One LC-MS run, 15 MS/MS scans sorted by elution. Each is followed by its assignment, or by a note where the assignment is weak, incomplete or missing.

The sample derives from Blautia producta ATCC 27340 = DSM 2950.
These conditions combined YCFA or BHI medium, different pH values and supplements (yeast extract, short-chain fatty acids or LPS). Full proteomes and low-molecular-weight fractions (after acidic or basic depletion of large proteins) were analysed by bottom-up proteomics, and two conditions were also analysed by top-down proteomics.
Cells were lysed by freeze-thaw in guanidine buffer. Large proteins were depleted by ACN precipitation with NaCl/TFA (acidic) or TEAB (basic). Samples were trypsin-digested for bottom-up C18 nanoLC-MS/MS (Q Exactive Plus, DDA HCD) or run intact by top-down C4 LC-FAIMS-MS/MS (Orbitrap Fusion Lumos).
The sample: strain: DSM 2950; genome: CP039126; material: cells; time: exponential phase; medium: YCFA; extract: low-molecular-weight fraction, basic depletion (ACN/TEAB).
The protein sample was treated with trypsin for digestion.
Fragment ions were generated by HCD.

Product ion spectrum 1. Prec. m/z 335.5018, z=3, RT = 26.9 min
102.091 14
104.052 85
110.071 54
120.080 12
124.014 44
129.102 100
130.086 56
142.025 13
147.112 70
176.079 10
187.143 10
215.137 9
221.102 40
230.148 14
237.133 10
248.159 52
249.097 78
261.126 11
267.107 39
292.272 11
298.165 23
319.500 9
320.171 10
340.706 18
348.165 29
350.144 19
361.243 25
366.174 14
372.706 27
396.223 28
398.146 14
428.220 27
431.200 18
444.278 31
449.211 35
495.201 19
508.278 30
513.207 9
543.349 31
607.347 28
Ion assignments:
147.112 → y1 +K
248.159 → y2 +T
361.243 → y3 +L
508.278 → y4 +M(ox)
607.347 → y5 +V
372.706 → y6++ +H
398.146 → b3 +MEH
129.102 → y1-H2O
130.086 → y1-NH3
230.148 → y2-H2O
444.278 → y4-CH4SO
543.349 → y5-CH4SO
340.706 → y6-CH4SO++
428.220 → y7-H2O++
187.143 → internal LT-CO
215.137 → internal LT
237.133 → internal HV
249.097 → internal EH-H2O
261.126 → internal M(ox)L
267.107 → internal EH
348.165 → internal EHV-H2O
366.174 → internal EHV
513.207 → internal EHVM(ox)
104.052 → imm(M)
110.071 → imm(H)
Shortlist:
#1 MEHVM(ox)LTK	confident
Bond coverage: 6 of 7
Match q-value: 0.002
Protein's organism: Blautia producta
Measured neutral mass: 1003.484 Da

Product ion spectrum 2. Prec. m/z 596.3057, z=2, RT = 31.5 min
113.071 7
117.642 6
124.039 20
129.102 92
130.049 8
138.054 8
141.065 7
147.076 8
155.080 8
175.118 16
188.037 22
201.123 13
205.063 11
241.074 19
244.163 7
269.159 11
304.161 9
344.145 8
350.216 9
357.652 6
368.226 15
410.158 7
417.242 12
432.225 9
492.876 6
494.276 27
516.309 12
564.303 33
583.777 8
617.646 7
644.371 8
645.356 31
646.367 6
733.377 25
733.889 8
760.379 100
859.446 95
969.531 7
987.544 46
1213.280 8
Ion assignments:
175.118 → y1 +R
304.161 → y2 +E
417.242 → y3 +I
516.309 → y4 +V
645.356 → y5 +E
760.379 → y6 +D
859.446 → y7 +V
987.544 → y8 +K
494.276 → y8++
205.063 → b2 +GM(ox)
432.225 → b4 +KV
969.531 → y8-H2O
141.065 → b2-CH4SO
269.159 → b3-CH4SO
368.226 → b4-CH4SO
564.303 → parent-CH4SO++
344.145 → internal VDE
Shortlist:
#1 GM(ox)KVDEVIER	confident
Bond coverage: 8 of 9
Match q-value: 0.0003
Protein's organism: Blautia producta
Measured neutral mass: 1190.597 Da

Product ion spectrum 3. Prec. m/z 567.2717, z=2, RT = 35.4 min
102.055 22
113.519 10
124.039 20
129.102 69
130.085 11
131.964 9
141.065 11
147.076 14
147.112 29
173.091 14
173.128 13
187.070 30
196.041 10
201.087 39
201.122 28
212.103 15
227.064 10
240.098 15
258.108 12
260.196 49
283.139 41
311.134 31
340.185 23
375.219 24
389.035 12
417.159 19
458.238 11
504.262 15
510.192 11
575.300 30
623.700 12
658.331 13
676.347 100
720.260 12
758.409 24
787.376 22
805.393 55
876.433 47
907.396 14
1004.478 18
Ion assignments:
147.112 → y1 +K
260.196 → y2 +L
375.219 → y3 +D
504.262 → y4 +E
575.300 → y5 +A
676.347 → y6 +T
805.393 → y7 +E
876.433 → y8 +A
1004.478 → y10 +GA
187.070 → b2 +EG
258.108 → b3 +A
129.102 → y1-H2O
130.085 → y1-NH3
658.331 → y6-H2O
787.376 → y7-H2O
240.098 → b3-H2O
311.134 → b4-H2O
102.055 → a1
173.091 → internal TA
201.087 → internal AE
417.159 → internal TAED
Shortlist:
#1 EGAAETAEDLK	confident
Bond coverage: 10 of 10
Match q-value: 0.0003
Protein's organism: Blautia producta
Measured neutral mass: 1132.529 Da

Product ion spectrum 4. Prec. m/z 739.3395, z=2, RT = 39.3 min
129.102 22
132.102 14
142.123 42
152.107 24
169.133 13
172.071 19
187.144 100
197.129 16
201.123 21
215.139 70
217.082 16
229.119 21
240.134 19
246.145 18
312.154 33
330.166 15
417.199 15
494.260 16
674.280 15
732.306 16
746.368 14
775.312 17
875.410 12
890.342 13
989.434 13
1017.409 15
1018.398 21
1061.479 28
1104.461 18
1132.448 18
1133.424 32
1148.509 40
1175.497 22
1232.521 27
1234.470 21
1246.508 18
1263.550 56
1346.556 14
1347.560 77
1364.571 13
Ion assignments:
132.102 → y1 +I
246.145 → y2 +N
746.368 → y7
875.410 → y8 +E
1061.479 → y10 +GE
1148.509 → y11 +S
1263.550 → y12 +D
1364.571 → y13 +T
215.139 → b2 +LT
330.166 → b3 +D
417.199 → b4 +S
732.306 → b7 +GEE
989.434 → b9 +KE
1104.461 → b10 +D
1175.497 → b11 +A
1232.521 → b12 +G
1346.556 → b13 +N
229.119 → y2-NH3
1246.508 → y12-NH3
1347.560 → y13-NH3
674.280 → y13-NH3++
197.129 → b2-H2O
312.154 → b3-H2O
187.144 → a2
172.071 → internal GN
217.082 → internal TD
Shortlist:
#1 LTDSGEEKEDAGNI	confident
Bond coverage: 11 of 13
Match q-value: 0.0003
Protein's organism: Blautia producta
Measured neutral mass: 1476.664 Da

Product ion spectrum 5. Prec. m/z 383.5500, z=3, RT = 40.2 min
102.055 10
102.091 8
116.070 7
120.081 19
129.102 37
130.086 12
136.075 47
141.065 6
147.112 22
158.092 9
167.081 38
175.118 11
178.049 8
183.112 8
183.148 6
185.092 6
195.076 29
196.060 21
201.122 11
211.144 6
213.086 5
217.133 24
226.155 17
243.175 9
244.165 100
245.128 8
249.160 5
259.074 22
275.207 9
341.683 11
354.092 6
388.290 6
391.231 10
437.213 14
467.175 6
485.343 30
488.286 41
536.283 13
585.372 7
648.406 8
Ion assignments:
147.112 → y1 +K
275.207 → y2 +K
388.290 → y3 +L
485.343 → y4 +P
243.175 → y4++
648.406 → y5 +Y
129.102 → y1-H2O
130.086 → y1-NH3
158.092 → a2
136.075 → imm(Y)
Shortlist:
#1 NASDLYPLKK	confident
Bond coverage: 5 of 9
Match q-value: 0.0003
Protein's organism: Blautia producta
Measured neutral mass: 1147.628 Da

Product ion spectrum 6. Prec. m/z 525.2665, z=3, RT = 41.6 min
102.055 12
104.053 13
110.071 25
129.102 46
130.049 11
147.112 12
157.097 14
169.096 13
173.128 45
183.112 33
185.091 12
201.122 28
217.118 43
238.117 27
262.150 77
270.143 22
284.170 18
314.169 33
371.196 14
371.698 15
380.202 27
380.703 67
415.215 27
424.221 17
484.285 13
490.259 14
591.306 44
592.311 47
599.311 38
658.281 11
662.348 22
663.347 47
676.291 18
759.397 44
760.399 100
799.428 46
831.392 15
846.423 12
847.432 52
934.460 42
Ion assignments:
147.112 → y1 +K
284.170 → y2 +H
484.285 → y4 +SL
599.311 → y5 +D
799.428 → y7 +SL
676.291 → b6
129.102 → y1-H2O
658.281 → b6-H2O
102.055 → imm(E)
104.053 → imm(M)
110.071 → imm(H)
Shortlist:
#1 MGKEETVSLDSLHK	probable
Bond coverage: 6 of 13
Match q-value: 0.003
Protein's organism: Blautia producta
Measured neutral mass: 1572.778 Da

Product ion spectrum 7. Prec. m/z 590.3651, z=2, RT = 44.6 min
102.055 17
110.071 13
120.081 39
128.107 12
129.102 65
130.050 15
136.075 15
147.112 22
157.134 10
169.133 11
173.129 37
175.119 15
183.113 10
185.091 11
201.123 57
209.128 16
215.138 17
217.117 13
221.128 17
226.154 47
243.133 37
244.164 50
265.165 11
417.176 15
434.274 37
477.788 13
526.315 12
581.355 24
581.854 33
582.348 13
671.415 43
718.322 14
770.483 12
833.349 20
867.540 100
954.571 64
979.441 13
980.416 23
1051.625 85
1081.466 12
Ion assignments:
175.119 → y1 +R
671.415 → y7
770.483 → y8 +V
867.540 → y9 +P
434.274 → y9++
954.571 → y10 +S
477.788 → y10++
1051.625 → y11 +P
526.315 → y11++
226.154 → b2 +KP
209.128 → b2-NH3
581.355 → parent-H2O++
581.854 → parent-NH3++
185.091 → internal PS
Shortlist:
#1 KPSPVGALAIAR	confident
Bond coverage: 6 of 11
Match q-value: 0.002
Protein's organism: Blautia producta
Measured neutral mass: 1178.716 Da

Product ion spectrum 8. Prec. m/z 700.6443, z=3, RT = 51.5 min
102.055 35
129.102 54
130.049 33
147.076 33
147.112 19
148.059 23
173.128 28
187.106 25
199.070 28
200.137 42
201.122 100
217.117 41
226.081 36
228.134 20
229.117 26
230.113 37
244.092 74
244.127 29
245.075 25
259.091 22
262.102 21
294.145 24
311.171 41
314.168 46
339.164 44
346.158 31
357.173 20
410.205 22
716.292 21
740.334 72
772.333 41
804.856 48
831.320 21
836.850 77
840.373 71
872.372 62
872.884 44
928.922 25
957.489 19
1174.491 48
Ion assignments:
147.112 → y1 +K
294.145 → y2 +M(ox)
772.333 → y13++
836.850 → y14++ +E
872.372 → y15++ +A
928.922 → y16++ +L
244.092 → b2 +EN
357.173 → b3 +L
129.102 → y1-H2O
740.334 → y6-NH3
804.856 → y14-CH4SO++
840.373 → y15-CH4SO++
226.081 → b2-H2O
339.164 → b3-H2O
410.205 → b4-H2O
102.055 → a1
314.168 → internal LAE
Shortlist:
#1 ENLAEAEADRDEQYATM(ox)K	probable
Bond coverage: 6 of 17
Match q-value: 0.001
Protein's organism: Blautia producta
Measured neutral mass: 2098.911 Da

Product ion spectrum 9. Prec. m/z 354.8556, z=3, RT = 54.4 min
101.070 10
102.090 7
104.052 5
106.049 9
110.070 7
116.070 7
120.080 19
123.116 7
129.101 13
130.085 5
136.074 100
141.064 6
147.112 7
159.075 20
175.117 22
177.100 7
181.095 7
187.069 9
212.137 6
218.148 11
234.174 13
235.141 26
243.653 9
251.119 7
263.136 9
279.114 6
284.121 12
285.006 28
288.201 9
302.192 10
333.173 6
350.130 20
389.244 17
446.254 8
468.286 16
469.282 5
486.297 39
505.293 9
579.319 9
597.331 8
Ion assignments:
175.117 → y1 +R
288.201 → y2 +L
389.244 → y3 +T
486.297 → y4 +P
243.653 → y4++
187.069 → b2 +DA
350.130 → b3 +Y
468.286 → y4-H2O
235.141 → y4-NH3++
597.331 → y5-NH3
159.075 → a2
263.136 → internal YV
101.070 → imm(Q)
136.074 → imm(Y)
Shortlist:
#1 DAYVQPTLR	probable
Bond coverage: 6 of 8
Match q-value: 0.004
Protein's organism: Blautia producta
Measured neutral mass: 1061.545 Da

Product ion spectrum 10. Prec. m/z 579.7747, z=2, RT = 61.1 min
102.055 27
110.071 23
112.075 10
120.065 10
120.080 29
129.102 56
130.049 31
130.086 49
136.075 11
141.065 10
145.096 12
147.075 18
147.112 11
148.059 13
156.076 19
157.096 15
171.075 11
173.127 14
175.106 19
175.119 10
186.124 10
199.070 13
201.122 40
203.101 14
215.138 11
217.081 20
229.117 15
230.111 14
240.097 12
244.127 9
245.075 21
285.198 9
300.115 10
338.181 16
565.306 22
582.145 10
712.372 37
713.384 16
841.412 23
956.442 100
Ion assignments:
175.119 → y1 +R
338.181 → y2 +Y
565.306 → y4 +NI
712.372 → y5 +F
841.412 → y6 +E
956.442 → y7 +D
203.101 → b2 +TT
300.115 → b3-H2O
175.106 → a2
102.055 → imm(E)
120.080 → imm(F)
136.075 → imm(Y)
Shortlist:
#1 TTDEFNIYR	confident
Bond coverage: 6 of 8
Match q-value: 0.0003
Protein's organism: Blautia producta
Measured neutral mass: 1157.535 Da

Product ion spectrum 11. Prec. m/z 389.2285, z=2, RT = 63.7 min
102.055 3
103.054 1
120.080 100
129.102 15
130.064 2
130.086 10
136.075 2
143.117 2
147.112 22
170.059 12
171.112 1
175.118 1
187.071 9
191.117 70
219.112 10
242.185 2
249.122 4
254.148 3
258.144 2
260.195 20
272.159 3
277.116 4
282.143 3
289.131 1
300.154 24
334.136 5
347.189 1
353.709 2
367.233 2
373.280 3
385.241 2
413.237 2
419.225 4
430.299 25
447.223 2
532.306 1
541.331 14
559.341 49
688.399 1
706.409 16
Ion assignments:
147.112 → y1 +K
260.195 → y2 +L
373.280 → y3 +L
430.299 → y4 +G
559.341 → y5 +E
706.409 → y6 +F
353.709 → y6++
219.112 → b2 +AF
129.102 → y1-H2O
130.086 → y1-NH3
242.185 → y2-H2O
541.331 → y5-H2O
688.399 → y6-H2O
191.117 → a2
143.117 → internal GL-CO
171.112 → internal GL
187.071 → internal EG
249.122 → internal FE-CO
277.116 → internal FE
282.143 → internal EGL-H2O
300.154 → internal EGL
334.136 → internal FEG
413.237 → internal EGLL
447.223 → internal FEGL
102.055 → imm(E)
120.080 → imm(F)
Shortlist:
#1 AFEGLLK	confident
Bond coverage: 6 of 6
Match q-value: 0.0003
Protein's organism: Blautia producta
Measured neutral mass: 776.442 Da

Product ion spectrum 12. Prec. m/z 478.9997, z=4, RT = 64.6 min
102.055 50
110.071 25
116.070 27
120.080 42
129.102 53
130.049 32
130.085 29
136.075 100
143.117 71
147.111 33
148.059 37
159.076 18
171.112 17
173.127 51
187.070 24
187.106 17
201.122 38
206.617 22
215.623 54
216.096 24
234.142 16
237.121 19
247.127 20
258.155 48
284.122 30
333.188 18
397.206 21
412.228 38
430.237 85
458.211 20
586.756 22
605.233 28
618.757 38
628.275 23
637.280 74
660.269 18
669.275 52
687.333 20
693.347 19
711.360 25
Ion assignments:
333.188 → y3 +GTR
430.237 → y4 +P
215.623 → y4++
687.333 → y7 +GEA
171.112 → b2 +GI
258.155 → y2-H2O
412.228 → y4-H2O
206.617 → y4-H2O++
143.117 → a2
102.055 → imm(E)
110.071 → imm(H)
136.075 → imm(Y)
Shortlist:
#1 GILLHDVDVTYGEAPGTR	possible
Measured neutral mass: 1911.970 Da

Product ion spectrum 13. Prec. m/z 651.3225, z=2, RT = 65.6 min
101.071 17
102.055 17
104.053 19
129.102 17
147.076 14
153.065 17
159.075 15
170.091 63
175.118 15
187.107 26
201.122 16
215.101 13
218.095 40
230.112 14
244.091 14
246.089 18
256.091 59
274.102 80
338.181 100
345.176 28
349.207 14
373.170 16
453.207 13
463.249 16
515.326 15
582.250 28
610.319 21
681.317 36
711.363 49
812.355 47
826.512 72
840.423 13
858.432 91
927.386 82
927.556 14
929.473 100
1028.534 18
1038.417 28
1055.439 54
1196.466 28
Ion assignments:
349.207 → y3 +TTK
463.249 → y4 +N
610.319 → y5 +F
711.363 → y6 +T
858.432 → y7 +F
929.473 → y8 +A
1028.534 → y9 +V
159.075 → b2 +AS
274.102 → b3 +D
373.170 → b4 +V
129.102 → y1-H2O
840.423 → y7-H2O
256.091 → b3-H2O
345.176 → a4
Shortlist:
#1 ASDVAFTFNTTK	confident
Bond coverage: 8 of 11
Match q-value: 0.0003
Protein's organism: Blautia producta
Measured neutral mass: 1300.630 Da

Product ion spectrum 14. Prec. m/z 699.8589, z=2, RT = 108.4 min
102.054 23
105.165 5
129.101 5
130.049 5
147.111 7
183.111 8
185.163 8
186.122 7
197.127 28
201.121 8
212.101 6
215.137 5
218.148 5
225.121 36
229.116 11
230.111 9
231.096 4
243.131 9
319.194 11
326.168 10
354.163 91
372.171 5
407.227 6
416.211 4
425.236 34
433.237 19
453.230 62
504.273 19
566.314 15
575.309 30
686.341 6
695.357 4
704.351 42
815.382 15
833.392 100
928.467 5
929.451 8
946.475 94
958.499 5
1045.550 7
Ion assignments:
147.111 → y1 +K
218.148 → y2 +A
319.194 → y3 +T
433.237 → y4 +N
504.273 → y5 +A
575.309 → y6 +A
704.351 → y7 +E
833.392 → y8 +E
946.475 → y9 +I
1045.550 → y10 +V
225.121 → b2 +(pyro)-QI
354.163 → b3 +E
453.230 → b4 +V
566.314 → b5 +I
695.357 → b6 +E
129.101 → y1-H2O
201.121 → y2-NH3
416.211 → y4-NH3
686.341 → y7-H2O
815.382 → y8-H2O
928.467 → y9-H2O
929.451 → y9-NH3
197.127 → a2
326.168 → a3
425.236 → a4
215.137 → internal IE-CO
229.116 → internal EV
243.131 → internal IE
372.171 → internal IEE
102.054 → imm(E)
Shortlist:
#1 (pyro)-QIEVIEEAANTAK	confident
Bond coverage: 11 of 12
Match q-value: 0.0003
Protein's organism: Blautia producta
Measured neutral mass: 1397.703 Da

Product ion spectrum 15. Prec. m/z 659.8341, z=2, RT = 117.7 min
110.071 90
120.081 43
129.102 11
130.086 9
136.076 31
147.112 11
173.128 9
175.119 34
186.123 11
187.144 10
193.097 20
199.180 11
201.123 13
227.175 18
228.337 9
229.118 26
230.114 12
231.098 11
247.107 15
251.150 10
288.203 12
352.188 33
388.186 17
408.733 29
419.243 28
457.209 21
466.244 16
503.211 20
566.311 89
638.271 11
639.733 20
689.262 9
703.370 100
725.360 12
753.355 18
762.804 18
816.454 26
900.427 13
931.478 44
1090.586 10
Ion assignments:
175.119 → y1 +R
288.203 → y2 +L
419.243 → y3 +M
566.311 → y4 +F
703.370 → y5 +H
352.188 → y5++
816.454 → y6 +L
408.733 → y6++
931.478 → y7 +D
466.244 → y7++
388.186 → b3 +(pyro)-QYL
503.211 → b4 +D
753.355 → b6 +LH
900.427 → b7 +F
247.107 → a2
725.360 → a6
201.123 → internal LD-CO
229.118 → internal LD
251.150 → internal LH
110.071 → imm(H)
120.081 → imm(F)
136.076 → imm(Y)
Shortlist:
#1 (pyro)-QYLDLHFMLR	confident
Bond coverage: 7 of 9
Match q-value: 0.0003
Protein's organism: Blautia producta
Measured neutral mass: 1317.654 Da